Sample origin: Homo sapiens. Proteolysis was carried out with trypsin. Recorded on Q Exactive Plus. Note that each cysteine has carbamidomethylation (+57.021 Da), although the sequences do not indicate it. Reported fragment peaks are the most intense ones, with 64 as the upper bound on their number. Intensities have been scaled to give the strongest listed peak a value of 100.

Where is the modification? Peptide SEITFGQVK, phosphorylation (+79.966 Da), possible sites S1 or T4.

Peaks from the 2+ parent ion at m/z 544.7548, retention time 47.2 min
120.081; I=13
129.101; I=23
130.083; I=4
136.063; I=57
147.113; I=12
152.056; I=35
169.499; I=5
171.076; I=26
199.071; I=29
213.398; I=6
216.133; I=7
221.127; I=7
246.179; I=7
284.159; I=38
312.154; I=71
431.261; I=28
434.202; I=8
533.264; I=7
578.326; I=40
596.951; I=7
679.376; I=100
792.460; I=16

Answer: S1 (S[Phospho]EITFGQVK). Fits S1, not T4: y6 at 679.376 and y7 at 792.460.

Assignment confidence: confident
Peak annotations:
147.113 y1
246.179 y2
431.261 y4
216.133 y4^2+
578.326 y5
679.376 y6
792.460 y7
129.101 y1-H2O
199.071 b2-H3PO4
312.154 b3-H3PO4
434.202 TFGQ internal
120.081 imm(F)